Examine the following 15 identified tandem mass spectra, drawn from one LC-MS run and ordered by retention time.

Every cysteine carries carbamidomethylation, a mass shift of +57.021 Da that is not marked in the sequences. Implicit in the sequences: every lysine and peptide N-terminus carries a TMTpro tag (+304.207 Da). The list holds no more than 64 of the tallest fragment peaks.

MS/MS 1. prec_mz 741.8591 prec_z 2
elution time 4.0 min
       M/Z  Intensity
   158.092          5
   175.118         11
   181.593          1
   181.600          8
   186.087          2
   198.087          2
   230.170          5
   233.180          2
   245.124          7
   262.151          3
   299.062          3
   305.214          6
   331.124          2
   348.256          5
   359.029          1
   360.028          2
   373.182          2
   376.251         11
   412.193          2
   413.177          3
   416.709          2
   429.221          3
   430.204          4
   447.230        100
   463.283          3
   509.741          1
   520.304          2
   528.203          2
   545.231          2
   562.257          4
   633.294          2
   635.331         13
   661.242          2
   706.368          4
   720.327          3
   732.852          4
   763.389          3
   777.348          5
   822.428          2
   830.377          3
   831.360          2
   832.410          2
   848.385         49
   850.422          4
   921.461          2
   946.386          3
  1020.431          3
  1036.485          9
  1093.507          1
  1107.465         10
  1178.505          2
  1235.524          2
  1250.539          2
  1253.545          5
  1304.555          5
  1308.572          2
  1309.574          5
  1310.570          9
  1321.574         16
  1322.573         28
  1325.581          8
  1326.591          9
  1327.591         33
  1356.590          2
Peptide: ASGDAGSADGQSR (prob. 0.99)
Bond coverage: 12 of 12; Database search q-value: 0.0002; Measured neutral mass: 1481.704 Da; Residues the ladder does not order: none
Ion assignments:
- y(1), 175.118
- y(2), 262.151
- y(4), 447.230
- y(5), 562.257
- y(6), 633.294
- y(7), 720.327
- y(8), 777.348
- y(9), 848.385
- y(11), 1020.431
- y(12), 1107.465
- b(1), 376.251
- b(2), 463.283
- b(3), 520.304
- b(4), 635.331
- b(5), 706.368
- b(6), 763.389
- b(7), 850.422
- b(8), 921.461
- b(9), 1036.485
- b(10), 1093.507
- y(1)-NH3, 158.092
- y(2)-NH3, 245.124
- y(3)-NH3, 373.182
- y(4)-H2O, 429.221
- y(4)-NH3, 430.204
- y(5)-NH3, 545.231
- y(9)-H2O, 830.377
- y(9)-NH3, 831.360
- y(10)-NH3, 946.386
- b(7)-H2O, 832.410
- a(1), 348.256
- a(7), 822.428
- prec-H2O²⁺, 732.852
- GQ internal, 186.087
- SGDA internal, 331.124
- whole tag, 305.214

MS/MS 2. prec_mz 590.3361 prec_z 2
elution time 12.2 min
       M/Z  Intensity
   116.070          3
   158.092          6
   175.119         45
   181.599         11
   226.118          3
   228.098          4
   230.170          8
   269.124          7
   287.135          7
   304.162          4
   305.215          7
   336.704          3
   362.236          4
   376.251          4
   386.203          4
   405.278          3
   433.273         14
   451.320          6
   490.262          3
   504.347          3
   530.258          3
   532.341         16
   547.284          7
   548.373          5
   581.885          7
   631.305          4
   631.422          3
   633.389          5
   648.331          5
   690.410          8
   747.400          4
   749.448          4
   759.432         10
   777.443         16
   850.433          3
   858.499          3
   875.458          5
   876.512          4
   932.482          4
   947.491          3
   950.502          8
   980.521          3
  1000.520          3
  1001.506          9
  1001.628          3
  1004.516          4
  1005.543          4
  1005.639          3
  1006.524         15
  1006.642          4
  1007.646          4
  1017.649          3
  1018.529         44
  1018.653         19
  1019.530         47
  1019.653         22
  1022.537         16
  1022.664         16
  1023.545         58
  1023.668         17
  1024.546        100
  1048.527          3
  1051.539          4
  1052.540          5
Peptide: GAVTGSVER (prob. 0.99)
Bond coverage: 8 of 8; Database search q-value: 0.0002; Measured neutral mass: 1178.658 Da; Residues the ladder does not order: none
Ion assignments:
- y(1), 175.119
- y(2), 304.162
- y(4), 490.262
- y(5), 547.284
- y(6), 648.331
- y(7), 747.400
- b(1), 362.236
- b(2), 433.273
- b(3), 532.341
- b(4), 633.389
- b(5), 690.410
- b(6), 777.443
- b(7), 876.512
- y(1)-NH3, 158.092
- y(2)-NH3, 287.135
- y(3)-NH3, 386.203
- y(5)-NH3, 530.258
- y(6)-NH3, 631.305
- b(6)-H2O, 759.432
- b(7)-H2O, 858.499
- a(2), 405.278
- a(3), 504.347
- a(6), 749.448
- whole tag, 305.215

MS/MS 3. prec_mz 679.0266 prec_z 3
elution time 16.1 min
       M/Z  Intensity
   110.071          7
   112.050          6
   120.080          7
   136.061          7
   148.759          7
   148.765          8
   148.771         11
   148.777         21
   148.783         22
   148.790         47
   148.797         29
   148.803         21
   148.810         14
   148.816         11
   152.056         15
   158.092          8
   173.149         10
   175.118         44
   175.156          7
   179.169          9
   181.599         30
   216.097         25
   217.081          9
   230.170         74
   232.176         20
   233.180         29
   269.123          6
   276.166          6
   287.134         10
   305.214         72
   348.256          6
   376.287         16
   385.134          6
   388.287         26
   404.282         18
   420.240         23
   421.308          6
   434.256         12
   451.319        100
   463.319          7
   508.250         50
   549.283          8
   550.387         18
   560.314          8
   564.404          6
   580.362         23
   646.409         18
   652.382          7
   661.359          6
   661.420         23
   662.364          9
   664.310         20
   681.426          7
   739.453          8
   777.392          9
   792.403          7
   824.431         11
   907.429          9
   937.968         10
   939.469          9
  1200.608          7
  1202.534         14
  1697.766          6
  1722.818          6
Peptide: DEDKDEDEK (prob. 0.99)
Bond coverage: 6 of 8; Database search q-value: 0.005; Measured neutral mass: 2034.058 Da; Residues the ladder does not order: K4-D5, E6-D7
Ion assignments:
- y(1), 451.319
- y(2), 580.362
- y(4), 824.431
- b(1), 420.240
- b(2), 549.283
- b(3), 664.310
- whole tag, 305.214

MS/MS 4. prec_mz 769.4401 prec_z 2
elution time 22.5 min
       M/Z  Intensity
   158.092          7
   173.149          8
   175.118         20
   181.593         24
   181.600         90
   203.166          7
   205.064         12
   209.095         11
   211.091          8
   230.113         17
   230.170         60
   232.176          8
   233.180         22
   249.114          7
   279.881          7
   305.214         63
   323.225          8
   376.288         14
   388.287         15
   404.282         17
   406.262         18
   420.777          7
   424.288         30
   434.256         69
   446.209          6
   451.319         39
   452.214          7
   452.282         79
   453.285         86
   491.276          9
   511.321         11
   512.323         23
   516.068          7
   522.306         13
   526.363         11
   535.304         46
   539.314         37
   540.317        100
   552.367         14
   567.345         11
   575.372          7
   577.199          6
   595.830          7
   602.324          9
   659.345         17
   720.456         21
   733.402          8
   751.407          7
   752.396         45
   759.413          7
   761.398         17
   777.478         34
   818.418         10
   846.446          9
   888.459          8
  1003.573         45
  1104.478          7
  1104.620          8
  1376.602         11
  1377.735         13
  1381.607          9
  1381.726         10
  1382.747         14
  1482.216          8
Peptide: ETPEGPATK (prob. 0.99)
Bond coverage: 6 of 8; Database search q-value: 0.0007; Measured neutral mass: 1536.866 Da; Residues the ladder does not order: P3-E4, P6-A7
Ion assignments:
- y(1), 451.319
- y(2), 552.367
- y(4), 720.456
- y(5), 777.478
- y(7), 1003.573
- y(8), 1104.620
- b(1), 434.256
- b(2), 535.304
- b(4), 761.398
- b(5), 818.418
- a(1), 406.262
- a(4), 733.402
- PEGPA internal, 452.214
- whole tag, 305.214

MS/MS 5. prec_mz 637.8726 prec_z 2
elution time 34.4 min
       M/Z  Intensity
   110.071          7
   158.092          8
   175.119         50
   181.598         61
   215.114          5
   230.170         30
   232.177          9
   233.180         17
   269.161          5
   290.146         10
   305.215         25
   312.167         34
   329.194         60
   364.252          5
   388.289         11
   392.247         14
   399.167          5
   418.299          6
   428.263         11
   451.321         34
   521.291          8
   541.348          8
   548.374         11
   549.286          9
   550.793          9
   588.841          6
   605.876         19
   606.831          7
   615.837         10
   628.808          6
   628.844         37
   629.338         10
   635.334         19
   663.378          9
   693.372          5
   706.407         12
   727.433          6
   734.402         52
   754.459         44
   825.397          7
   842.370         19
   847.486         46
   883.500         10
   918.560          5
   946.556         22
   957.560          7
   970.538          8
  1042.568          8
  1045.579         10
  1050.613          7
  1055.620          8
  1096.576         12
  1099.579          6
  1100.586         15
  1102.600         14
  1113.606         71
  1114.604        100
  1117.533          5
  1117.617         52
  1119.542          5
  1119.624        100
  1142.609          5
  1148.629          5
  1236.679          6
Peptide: SEGGVLVPGR (prob. 0.99)
Bond coverage: 7 of 9; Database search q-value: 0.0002; Measured neutral mass: 1273.731 Da; Residues the ladder does not order: P8-G9
Ion assignments:
- y(1), 175.119
- y(3), 329.194
- y(4), 428.263
- y(5), 541.348
- y(8), 754.459
- y(9), 883.500
- b(1), 392.247
- b(2), 521.291
- b(4), 635.334
- b(5), 734.402
- b(6), 847.486
- b(7), 946.556
- y(1)-NH3, 158.092
- y(2)-NH3, 215.114
- y(3)-NH3, 312.167
- a(1), 364.252
- a(5), 706.407
- a(7), 918.560
- whole tag, 305.215

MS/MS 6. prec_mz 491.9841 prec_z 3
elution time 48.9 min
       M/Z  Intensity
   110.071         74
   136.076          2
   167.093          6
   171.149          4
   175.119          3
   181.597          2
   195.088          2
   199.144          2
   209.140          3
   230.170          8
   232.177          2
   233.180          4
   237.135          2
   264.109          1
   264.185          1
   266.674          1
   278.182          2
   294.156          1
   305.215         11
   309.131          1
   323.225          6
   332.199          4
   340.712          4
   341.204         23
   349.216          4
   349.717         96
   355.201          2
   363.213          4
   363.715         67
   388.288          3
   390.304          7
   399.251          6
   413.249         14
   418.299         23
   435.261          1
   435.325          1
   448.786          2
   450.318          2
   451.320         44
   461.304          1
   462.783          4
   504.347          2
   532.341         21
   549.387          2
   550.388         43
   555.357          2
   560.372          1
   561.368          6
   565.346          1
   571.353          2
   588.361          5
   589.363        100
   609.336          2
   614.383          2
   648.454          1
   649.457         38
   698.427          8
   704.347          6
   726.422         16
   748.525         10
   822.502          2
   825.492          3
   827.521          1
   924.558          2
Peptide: LNGHVVVK (prob. 0.99)
Bond coverage: 7 of 7; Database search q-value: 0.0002; Measured neutral mass: 1472.930 Da; Residues the ladder does not order: none
Ion assignments:
- y(1), 451.320
- y(2), 550.388
- y(3), 649.457
- y(4), 748.525
- b(1), 418.299
- b(2), 532.341
- b(3), 589.363
- b(4), 726.422
- b(4)²⁺, 363.715
- b(5), 825.492
- b(5)²⁺, 413.249
- b(6), 924.558
- b(6)²⁺, 462.783
- b(3)-H2O, 571.353
- b(4)-NH3²⁺, 355.201
- a(1), 390.304
- a(2), 504.347
- a(3), 561.368
- a(4), 698.427
- GH-CO internal, 167.093
- VV-CO internal, 171.149
- GH internal, 195.088
- VV internal, 199.144
- HV-CO internal, 209.140
- HV internal, 237.135
- GHV internal, 294.156
- NGH internal, 309.131
- imm. H, 110.071
- whole tag, 305.215

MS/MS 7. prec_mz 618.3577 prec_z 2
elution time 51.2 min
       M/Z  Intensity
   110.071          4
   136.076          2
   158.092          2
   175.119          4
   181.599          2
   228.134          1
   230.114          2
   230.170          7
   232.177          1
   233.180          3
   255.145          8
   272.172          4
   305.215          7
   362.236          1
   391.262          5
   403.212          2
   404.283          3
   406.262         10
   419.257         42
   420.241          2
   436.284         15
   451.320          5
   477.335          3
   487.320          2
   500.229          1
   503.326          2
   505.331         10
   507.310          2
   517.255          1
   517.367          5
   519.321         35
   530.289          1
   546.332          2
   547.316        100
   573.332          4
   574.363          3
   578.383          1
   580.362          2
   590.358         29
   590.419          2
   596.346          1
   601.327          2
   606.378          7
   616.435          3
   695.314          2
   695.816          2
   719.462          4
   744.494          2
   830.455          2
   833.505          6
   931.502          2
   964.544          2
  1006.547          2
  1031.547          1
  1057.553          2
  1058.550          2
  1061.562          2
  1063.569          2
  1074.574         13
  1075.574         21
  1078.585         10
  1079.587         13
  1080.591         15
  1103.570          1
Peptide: TTVINMPR (prob. 0.90)
Bond coverage: 7 of 7; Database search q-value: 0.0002; Measured neutral mass: 1234.701 Da; Residues the ladder does not order: none
Ion assignments:
- y(1), 175.119
- y(2), 272.172
- y(3), 403.212
- y(4), 517.255
- y(7), 830.455
- b(1), 406.262
- b(2), 507.310
- b(3), 606.378
- b(4), 719.462
- b(5), 833.505
- b(6), 964.544
- y(1)-NH3, 158.092
- y(2)-NH3, 255.145
- y(4)-NH3, 500.229
- a(3), 578.383
- whole tag, 305.215

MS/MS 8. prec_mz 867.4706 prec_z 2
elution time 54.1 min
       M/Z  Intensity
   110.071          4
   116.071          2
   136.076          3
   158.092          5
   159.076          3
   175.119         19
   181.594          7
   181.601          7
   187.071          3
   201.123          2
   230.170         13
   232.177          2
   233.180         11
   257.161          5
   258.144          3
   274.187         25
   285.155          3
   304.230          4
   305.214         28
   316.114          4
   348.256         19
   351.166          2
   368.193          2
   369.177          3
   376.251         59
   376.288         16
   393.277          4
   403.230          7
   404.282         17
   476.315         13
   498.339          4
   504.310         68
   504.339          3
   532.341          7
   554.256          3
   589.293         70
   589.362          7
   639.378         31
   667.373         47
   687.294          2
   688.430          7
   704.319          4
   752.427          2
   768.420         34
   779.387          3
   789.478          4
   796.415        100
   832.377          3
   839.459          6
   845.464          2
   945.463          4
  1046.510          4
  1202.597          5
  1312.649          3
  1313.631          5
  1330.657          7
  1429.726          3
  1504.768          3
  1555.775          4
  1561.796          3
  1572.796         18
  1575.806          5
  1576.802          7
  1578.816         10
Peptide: VQGVTLQDGEEVR (prob. 0.99)
Bond coverage: 11 of 12; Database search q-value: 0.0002; Measured neutral mass: 1732.927 Da; Residues the ladder does not order: G9-E10
Ion assignments:
- y(1), 175.119
- y(2), 274.187
- y(3), 403.230
- y(5), 589.293
- y(6), 704.319
- y(7), 832.377
- y(8), 945.463
- y(9), 1046.510
- y(11), 1202.597
- y(12), 1330.657
- b(1), 404.282
- b(2), 532.341
- b(3), 589.362
- b(4), 688.430
- b(5), 789.478
- y(1)-NH3, 158.092
- y(2)-NH3, 257.161
- y(6)-NH3, 687.294
- y(12)-H2O, 1312.649
- y(12)-NH3, 1313.631
- a(1), 376.288
- GVT internal, 258.144
- QGV internal, 285.155
- GEE internal, 316.114
- whole tag, 305.214

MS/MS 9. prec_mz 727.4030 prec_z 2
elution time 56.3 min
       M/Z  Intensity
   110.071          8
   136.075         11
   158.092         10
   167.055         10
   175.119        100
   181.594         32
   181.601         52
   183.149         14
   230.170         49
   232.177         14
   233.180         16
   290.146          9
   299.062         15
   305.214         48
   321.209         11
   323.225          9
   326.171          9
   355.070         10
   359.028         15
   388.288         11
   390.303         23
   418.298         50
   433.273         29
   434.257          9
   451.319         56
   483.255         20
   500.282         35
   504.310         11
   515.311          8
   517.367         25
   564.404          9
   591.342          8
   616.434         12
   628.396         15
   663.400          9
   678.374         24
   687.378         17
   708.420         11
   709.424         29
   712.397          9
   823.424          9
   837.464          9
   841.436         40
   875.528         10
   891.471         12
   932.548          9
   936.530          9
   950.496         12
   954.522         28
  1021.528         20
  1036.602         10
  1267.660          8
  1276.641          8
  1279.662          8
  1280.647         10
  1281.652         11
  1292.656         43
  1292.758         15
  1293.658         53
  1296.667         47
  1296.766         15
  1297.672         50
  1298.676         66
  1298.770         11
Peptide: QASSYIPLDR (prob. 0.99)
Bond coverage: 8 of 9; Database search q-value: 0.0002; Measured neutral mass: 1452.791 Da; Residues the ladder does not order: P7-L8
Ion assignments:
- y(1), 175.119
- y(2), 290.146
- y(4), 500.282
- y(8), 950.496
- y(9), 1021.528
- b(1), 433.273
- b(2), 504.310
- b(3), 591.342
- b(4), 678.374
- b(5), 841.436
- b(6), 954.522
- y(1)-NH3, 158.092
- y(4)-NH3, 483.255
- b(5)-H2O, 823.424
- PLD internal, 326.171
- imm. Y, 136.075
- whole tag, 305.214

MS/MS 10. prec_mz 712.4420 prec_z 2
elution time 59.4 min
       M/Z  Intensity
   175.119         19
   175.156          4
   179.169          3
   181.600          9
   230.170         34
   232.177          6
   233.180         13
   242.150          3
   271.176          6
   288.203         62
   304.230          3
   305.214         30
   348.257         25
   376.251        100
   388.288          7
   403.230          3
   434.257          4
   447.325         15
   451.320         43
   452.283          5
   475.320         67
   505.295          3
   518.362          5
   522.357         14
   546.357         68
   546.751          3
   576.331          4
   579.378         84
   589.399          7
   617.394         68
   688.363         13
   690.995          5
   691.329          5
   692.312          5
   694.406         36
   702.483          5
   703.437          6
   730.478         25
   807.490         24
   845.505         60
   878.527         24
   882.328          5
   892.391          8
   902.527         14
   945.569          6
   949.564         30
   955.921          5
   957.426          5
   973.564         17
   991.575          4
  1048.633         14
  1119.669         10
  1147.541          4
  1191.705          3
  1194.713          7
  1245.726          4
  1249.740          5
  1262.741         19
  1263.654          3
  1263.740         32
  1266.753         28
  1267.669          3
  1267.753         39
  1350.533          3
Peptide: AVAALDGAK (prob. 0.99)
Bond coverage: 8 of 8; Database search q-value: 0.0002; Measured neutral mass: 1422.869 Da; Residues the ladder does not order: none
Ion assignments:
- y(1), 451.320
- y(2), 522.357
- y(3), 579.378
- y(4), 694.406
- y(5), 807.490
- y(6), 878.527
- y(7), 949.564
- y(8), 1048.633
- b(1), 376.251
- b(2), 475.320
- b(3), 546.357
- b(4), 617.394
- b(5), 730.478
- b(6), 845.505
- b(7), 902.527
- b(8), 973.564
- a(1), 348.257
- a(2), 447.325
- a(3), 518.362
- a(4), 589.399
- a(5), 702.483
- a(8), 945.569
- prec-H2O²⁺, 703.437
- VAA internal, 242.150
- whole tag, 305.214

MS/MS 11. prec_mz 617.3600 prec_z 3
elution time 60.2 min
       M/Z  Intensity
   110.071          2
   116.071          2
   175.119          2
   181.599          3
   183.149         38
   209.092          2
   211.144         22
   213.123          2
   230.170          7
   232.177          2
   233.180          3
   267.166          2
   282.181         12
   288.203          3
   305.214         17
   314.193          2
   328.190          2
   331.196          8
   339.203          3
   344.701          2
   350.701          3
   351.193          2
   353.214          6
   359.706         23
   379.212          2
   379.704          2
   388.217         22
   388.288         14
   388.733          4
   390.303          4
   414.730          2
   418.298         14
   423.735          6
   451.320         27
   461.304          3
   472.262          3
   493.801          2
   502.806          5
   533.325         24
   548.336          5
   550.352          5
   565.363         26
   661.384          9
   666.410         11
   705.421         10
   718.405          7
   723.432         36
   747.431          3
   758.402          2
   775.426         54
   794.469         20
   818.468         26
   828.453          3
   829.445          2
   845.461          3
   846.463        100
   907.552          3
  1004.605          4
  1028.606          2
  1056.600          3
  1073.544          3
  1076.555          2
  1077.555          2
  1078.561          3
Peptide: LDQGGAPLAGTNK (prob. 0.99)
Bond coverage: 12 of 12; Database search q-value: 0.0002; Measured neutral mass: 1849.058 Da; Residues the ladder does not order: none
Ion assignments:
- y(1), 451.320
- y(2), 565.363
- y(3), 666.410
- y(4), 723.432
- y(5), 794.469
- y(6), 907.552
- y(7), 1004.605
- y(7)²⁺, 502.806
- b(1), 418.298
- b(2), 533.325
- b(3), 661.384
- b(4), 718.405
- b(5), 775.426
- b(6), 846.463
- b(8), 1056.600
- y(2)-NH3, 548.336
- y(4)-H2O, 705.421
- y(4)-H2O²⁺, 353.214
- y(5)-H2O²⁺, 388.733
- y(7)-H2O²⁺, 493.801
- b(5)-NH3, 758.402
- b(6)-H2O, 828.453
- b(6)-NH3, 829.445
- a(1), 390.303
- a(5), 747.431
- a(6), 818.468
- a(8), 1028.606
- PL-CO internal, 183.149
- PL internal, 211.144
- APL internal, 282.181
- GAPL internal, 339.203
- whole tag, 305.214

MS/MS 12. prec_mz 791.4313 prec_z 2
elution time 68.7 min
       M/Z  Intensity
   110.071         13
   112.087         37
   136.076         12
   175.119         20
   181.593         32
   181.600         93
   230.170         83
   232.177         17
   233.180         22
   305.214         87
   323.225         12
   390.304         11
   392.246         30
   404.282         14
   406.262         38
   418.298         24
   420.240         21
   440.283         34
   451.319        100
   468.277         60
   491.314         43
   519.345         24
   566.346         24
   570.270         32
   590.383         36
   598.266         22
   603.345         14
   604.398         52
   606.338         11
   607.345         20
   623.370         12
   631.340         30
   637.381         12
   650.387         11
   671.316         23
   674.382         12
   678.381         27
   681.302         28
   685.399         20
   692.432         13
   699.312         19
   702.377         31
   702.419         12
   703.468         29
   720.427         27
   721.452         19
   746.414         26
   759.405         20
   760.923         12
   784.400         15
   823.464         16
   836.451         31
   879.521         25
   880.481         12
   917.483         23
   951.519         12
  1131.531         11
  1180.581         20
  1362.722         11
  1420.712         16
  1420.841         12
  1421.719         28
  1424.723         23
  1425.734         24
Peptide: YYAGWADK (prob. 0.99)
Bond coverage: 7 of 7; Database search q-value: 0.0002; Measured neutral mass: 1580.848 Da; Residues the ladder does not order: none
Ion assignments:
- y(1), 451.319
- y(2), 566.346
- y(3), 637.381
- y(4), 823.464
- y(5), 880.481
- y(6), 951.519
- b(1), 468.277
- b(2), 631.340
- b(3), 702.377
- b(4), 759.405
- b(7), 1131.531
- a(1), 440.283
- a(2), 603.345
- a(3), 674.382
- imm. Y, 136.076
- whole tag, 305.214

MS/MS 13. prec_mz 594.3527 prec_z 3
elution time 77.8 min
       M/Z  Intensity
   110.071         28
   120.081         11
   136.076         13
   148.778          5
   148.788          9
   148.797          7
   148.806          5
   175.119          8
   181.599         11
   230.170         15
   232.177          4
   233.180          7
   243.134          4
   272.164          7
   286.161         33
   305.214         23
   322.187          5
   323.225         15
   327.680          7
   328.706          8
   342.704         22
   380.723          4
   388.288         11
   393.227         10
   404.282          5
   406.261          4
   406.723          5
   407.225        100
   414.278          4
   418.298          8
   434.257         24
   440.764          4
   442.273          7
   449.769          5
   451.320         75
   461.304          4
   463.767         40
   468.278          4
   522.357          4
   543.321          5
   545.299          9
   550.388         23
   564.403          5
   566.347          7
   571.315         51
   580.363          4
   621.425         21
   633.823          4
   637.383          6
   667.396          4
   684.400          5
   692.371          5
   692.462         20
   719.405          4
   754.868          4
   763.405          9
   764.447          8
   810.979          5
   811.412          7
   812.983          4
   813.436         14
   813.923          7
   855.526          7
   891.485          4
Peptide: EHLELYAAVK (prob. 0.99)
Bond coverage: 9 of 9; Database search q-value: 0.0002; Measured neutral mass: 1780.036 Da; Residues the ladder does not order: none
Ion assignments:
- y(1), 451.320
- y(2), 550.388
- y(3), 621.425
- y(4), 692.462
- y(5), 855.526
- b(1), 434.257
- b(2), 571.315
- b(2)²⁺, 286.161
- b(3), 684.400
- b(3)²⁺, 342.704
- b(4), 813.436
- b(4)²⁺, 407.225
- b(5)²⁺, 463.767
- b(6)²⁺, 545.299
- a(1), 406.261
- a(2), 543.321
- LE internal, 243.134
- imm. H, 110.071
- imm. Y, 136.076
- whole tag, 305.214

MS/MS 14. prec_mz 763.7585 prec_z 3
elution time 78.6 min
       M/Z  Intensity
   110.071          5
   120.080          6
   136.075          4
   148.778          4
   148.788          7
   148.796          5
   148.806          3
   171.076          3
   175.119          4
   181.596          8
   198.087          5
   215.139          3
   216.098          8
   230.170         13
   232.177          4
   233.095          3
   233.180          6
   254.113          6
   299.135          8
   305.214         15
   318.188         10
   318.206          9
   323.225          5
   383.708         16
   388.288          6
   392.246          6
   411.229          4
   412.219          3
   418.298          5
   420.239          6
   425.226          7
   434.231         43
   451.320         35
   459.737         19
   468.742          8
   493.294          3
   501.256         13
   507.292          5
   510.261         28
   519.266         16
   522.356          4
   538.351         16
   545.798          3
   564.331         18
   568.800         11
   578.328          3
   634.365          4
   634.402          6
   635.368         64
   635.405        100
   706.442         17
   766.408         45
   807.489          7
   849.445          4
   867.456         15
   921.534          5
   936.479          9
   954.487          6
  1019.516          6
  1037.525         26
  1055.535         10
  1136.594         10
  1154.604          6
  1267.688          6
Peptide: STAAMTSTVLTNTAPSK (prob. 0.99)
Bond coverage: 16 of 16; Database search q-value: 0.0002; Measured neutral mass: 2288.254 Da; Residues the ladder does not order: none
Ion assignments:
- y(1), 451.320
- y(2), 538.351
- y(3), 635.405
- y(3)²⁺, 318.206
- y(4), 706.442
- y(5), 807.489
- y(6), 921.534
- b(1), 392.246
- b(2), 493.294
- b(3), 564.331
- b(4), 635.368
- b(5), 766.408
- b(6), 867.456
- b(7), 954.487
- b(8), 1055.535
- b(9), 1154.604
- b(10), 1267.688
- b(6)-H2O, 849.445
- b(7)-H2O, 936.479
- b(8)-H2O, 1037.525
- b(9)-H2O, 1136.594
- TN-H2O internal, 198.087
- LT internal, 215.139
- TN internal, 216.098
- MT internal, 233.095
- whole tag, 305.214

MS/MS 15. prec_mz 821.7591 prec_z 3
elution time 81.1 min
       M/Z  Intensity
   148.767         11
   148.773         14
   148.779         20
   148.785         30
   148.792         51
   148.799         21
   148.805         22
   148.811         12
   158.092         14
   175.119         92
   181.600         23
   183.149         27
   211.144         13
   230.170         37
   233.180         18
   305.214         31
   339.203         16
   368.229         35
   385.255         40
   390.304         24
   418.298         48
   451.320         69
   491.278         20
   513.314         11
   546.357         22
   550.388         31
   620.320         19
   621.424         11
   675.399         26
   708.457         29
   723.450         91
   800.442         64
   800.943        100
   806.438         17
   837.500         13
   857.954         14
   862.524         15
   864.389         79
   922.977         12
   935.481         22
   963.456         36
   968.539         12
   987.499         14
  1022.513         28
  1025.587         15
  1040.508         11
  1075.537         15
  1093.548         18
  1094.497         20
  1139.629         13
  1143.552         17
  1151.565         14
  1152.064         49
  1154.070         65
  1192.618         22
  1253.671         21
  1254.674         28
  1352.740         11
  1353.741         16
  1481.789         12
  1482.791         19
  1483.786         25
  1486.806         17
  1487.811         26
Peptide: GEEEDVMVNNYRPLQPLR (prob. 0.99)
Bond coverage: 10 of 17; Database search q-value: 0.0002; Measured neutral mass: 2462.255 Da; Residues the ladder does not order: G1-E2, V8-R12, P13-L14, P16-L17
Ion assignments:
- y(1), 175.119
- y(3), 385.255
- y(4), 513.314
- y(6), 723.450
- y(13)²⁺, 800.442
- y(14)²⁺, 857.954
- b(2), 491.278
- b(3), 620.320
- b(5), 864.389
- b(6), 963.456
- b(7), 1094.497
- y(1)-NH3, 158.092
- y(3)-NH3, 368.229
- y(7)-NH3, 862.524
- y(8)-NH3, 1025.587
- y(9)-NH3, 1139.629
- y(10)-NH3, 1253.671
- y(11)-NH3, 1352.740
- y(12)-NH3, 1483.786
- PLQ internal, 339.203
- whole tag, 305.214
- y(13)²⁺ M+1, 800.943
- y(10)-NH3 M+1, 1254.674
- y(11)-NH3 M+1, 1353.741
Probably mixed in: LQEMESAVK, 2+, precursor 821.97. Ions: y(1) 451.320, b(2) 546.357, y(2) 550.388, y(3) 621.424, b(3) 675.399, y(4) 708.457, b(4) 806.438, y(5) 837.500, b(5) 935.481, y(6) 968.539, b(6) 1022.513, b(7) 1093.548, b(8) 1192.618

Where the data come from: This sample is of Mus musculus origin. The sample: material: liver; mixed channels: liver from 8 mouse strains (129S1/SvImJ, A/J, C57BL/6J, CAST/EiJ, NOD/ShiLtJ, NZO/HlLtJ, PWK/PhJ, WSB/EiJ). Proteins were cut into peptides with trypsin. Fragmentation was carried out by HCD, with Orbitrap Eclipse as the instrument.